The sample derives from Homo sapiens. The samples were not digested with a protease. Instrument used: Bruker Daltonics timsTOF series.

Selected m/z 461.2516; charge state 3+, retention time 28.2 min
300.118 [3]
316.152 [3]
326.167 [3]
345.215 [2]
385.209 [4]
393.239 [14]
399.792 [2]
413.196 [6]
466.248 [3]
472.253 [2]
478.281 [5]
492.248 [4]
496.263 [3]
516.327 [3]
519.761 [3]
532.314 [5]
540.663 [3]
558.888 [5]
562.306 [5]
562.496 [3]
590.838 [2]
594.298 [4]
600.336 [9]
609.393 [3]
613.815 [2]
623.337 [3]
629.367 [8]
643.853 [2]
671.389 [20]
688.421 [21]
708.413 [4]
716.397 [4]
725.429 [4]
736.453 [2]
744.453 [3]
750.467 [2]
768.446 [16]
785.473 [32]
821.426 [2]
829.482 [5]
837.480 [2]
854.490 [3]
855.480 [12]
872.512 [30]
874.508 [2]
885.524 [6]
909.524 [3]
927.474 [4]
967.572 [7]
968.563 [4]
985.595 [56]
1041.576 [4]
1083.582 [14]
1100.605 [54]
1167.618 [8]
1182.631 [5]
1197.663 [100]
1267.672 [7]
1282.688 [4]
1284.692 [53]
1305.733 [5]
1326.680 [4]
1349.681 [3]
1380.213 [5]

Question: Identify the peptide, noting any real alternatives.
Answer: PSPDISPPIFRR
Certainty: firm, 99%

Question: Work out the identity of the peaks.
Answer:
478.281	y3
688.421	y5
785.473	y6
393.239	y6^2+
872.512	y7
985.595	y8
1100.605	y9
1197.663	y10
1284.692	y11
671.389	y5-NH3
768.446	y6-NH3
854.490	y7-H2O
855.480	y7-NH3
967.572	y8-H2O
968.563	y8-NH3
1083.582	y9-NH3
1267.672	y11-NH3
492.248	b5-H2O
300.118	internal SPD
316.152	internal DIS
326.167	internal PDI
413.196	internal SPDI

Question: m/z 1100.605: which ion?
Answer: Peak at m/z 1100.605, assigned y9: the last 9 residues (DISPPIFRR), charge 1+.

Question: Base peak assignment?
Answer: The ion y10 gives the peak at m/z 1197.663; it corresponds to the last 10 residues (PDISPPIFRR), charge 1+.

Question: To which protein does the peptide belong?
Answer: Src-like-adapter (SLA, Q13239), residues 34 to 45.

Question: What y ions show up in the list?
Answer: y3, y5, y6, y7, y8, y9, y10 and y11.